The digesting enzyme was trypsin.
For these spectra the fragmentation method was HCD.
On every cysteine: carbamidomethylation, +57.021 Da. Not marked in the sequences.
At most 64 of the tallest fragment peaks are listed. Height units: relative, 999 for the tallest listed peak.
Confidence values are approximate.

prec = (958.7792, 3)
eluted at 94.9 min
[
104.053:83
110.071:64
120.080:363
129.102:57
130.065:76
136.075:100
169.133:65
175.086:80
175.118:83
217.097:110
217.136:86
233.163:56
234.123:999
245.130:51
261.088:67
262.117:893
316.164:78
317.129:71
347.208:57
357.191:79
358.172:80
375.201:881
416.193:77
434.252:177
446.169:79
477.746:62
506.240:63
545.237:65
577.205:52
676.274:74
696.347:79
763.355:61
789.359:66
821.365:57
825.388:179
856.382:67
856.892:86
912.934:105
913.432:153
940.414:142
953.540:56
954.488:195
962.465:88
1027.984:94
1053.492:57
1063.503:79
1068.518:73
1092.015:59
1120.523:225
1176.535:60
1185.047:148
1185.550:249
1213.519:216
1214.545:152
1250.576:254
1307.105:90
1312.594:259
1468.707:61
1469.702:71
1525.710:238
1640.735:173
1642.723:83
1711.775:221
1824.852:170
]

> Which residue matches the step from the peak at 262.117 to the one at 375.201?
The difference is 113.084, which corresponds to leucine or isoleucine (L/I), residue mass 113.084.

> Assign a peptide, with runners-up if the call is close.
NFIMEGGAMVLADGGVVCIDEFDKMR
Conf.: 0.99

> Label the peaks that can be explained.
104.053: imm. M
120.080: imm. F
175.118: y1
217.136: int(IM-CO)
234.123: a2
245.130: int(IM)
261.088: int(ME)
262.117: b2
317.129: int(GGAM)
347.208: a3
357.191: b3-H2O
358.172: b3-NH3
375.201: b3
416.193: int(GVVC)
434.252: y3
506.240: b4
696.347: y5
763.355: y13++
825.388: y6
856.382: y15++
912.934: y16++
913.432: y16++ iso1
940.414: y7
962.465: y17++
1027.984: y18++
1053.492: y8
1063.503: y19++
1092.015: y20++
1120.523: y21++
1176.535: y22-NH3++
1185.047: y22++
1185.550: y22++ iso1
1213.519: y9
1250.576: y23++
1307.105: y24++
1312.594: y10
1525.710: y13
1640.735: y14
1711.775: y15
1824.852: y16

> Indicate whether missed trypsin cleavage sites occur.
Missed cleavage count: 1; located after K24.